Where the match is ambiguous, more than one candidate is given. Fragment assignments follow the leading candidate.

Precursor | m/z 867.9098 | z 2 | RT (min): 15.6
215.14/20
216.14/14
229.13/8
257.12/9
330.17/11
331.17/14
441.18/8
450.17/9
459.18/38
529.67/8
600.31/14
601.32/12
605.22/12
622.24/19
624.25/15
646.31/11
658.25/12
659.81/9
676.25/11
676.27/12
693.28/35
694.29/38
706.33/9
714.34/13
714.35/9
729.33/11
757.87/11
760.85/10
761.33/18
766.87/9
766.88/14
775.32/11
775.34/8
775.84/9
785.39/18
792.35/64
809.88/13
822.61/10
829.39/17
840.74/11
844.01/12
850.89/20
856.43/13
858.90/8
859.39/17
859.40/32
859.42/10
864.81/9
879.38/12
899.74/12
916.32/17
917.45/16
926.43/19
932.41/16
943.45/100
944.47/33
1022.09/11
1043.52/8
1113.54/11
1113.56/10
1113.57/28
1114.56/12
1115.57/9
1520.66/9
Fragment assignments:
y2: 215.14
y3: 330.17
y5: 600.31
y6: 714.35
y7: 785.39
y8: 856.43
y9: 943.45
y11: 1113.56
y14^2: 766.87
b4: 459.18
b5: 622.24
b6: 693.28
b7: 792.35
b8: 879.38
b12^2: 646.31
b14: 1520.66
b14^2: 760.85
y9-NH3: 926.43
y14-H2O^2: 757.87
b4-H2O: 441.18
b5-NH3: 605.22
b6-NH3: 676.25
b7-NH3: 775.32
b9-H2O: 932.41
prec-H2O^2: 858.90
prec-NH3^2: 859.40
int QQ-CO: 229.13
int QQ: 257.12
y11 isotope: 1114.56
Sequences that fit:
1. SDQQYAVSAANRNDPV (99%)
Formula: C71H111N23O28
Precursor mass error: +4.7 ppm
Cleavages seen: 12 of 15
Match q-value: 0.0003
Source protein: SH3 and cysteine-rich domain-containing protein 3 (Stac3, Q8BZ71)
Location: 157-172
Organism: Mus musculus
Order not shown by the fragments: S1-D2, P15-V16

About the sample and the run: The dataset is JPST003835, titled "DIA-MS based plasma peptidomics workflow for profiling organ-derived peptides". The sample analysed here came from Mus musculus. The peptides went into the measurement without being digested by a protease. Mass spectrometer: timsTOF HT.